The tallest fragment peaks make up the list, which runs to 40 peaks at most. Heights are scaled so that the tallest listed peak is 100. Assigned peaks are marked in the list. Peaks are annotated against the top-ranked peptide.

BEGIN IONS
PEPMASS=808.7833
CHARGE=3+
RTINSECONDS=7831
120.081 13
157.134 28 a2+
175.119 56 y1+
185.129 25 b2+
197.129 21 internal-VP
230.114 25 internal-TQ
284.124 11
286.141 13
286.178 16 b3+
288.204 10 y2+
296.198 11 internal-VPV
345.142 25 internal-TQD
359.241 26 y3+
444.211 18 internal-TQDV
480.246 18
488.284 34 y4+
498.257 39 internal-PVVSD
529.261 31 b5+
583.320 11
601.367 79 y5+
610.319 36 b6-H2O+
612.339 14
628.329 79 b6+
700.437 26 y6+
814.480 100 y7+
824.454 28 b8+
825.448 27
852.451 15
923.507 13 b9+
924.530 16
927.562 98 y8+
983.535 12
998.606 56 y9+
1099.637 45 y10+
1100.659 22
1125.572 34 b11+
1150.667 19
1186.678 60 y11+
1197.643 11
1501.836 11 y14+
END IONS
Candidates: {"ALTQDVPVVSDLSTAINVIEAIR": "99%"}
Modified residues: none
Calculated mass: 2423.3272 Da
Error: +0.4 ppm
Bonds covered: 18 of 22
Residues the ladder does not order: A1-L2, Q4-D5, P7-V8, S10-D11

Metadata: Protease used: trypsin. Data were collected with HCD fragmentation on Orbitrap Exploris 480.